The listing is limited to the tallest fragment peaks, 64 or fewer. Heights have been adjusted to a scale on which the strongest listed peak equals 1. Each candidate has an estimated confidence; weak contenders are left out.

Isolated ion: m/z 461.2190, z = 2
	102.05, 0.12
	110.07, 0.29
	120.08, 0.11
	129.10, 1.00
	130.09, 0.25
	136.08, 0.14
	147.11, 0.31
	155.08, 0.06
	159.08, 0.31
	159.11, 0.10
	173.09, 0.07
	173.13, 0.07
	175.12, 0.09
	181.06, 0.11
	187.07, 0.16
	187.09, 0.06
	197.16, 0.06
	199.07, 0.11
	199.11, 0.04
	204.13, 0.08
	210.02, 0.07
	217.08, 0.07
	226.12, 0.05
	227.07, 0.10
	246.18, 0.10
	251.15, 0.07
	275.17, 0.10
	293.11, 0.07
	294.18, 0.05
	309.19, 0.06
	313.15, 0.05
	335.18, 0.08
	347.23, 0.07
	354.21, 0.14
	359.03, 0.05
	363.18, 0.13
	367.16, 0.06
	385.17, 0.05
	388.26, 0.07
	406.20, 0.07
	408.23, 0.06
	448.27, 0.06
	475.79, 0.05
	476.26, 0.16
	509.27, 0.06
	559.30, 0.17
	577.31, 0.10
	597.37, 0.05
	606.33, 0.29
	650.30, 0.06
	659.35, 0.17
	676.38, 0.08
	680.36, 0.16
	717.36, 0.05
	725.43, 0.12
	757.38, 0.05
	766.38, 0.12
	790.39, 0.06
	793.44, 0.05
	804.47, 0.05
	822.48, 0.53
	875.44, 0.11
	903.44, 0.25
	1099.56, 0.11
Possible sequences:
1) DAEPTNFK, probability 0.99
Mods: none; Error: -0.6 ppm; Intensity explained: 35%; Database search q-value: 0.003; Protein: Condensin complex subunit 2 (Ncaph, Q8C156); Protein positions: 140-147; Taxon: Mus musculus
Peaks accounted for: 129.10 y1-H2O, 159.08 a2, 147.11 y1, 606.33 y5, 130.09 y1-NH3, 187.07 b2, 102.05 immonium E, 120.08 immonium F, 509.27 y4, 408.23 y3, 313.15 internal PTN, 294.18 y2, 717.36 y6-H2O

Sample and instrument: The sample is from Mus musculus. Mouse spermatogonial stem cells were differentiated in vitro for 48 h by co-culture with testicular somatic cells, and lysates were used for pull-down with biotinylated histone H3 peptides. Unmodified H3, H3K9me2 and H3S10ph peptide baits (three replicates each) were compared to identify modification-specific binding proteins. Protease used: trypsin. MS used: Orbitrap Fusion Lumos. Charge deconvolution was applied to those fragments whose charge was readable.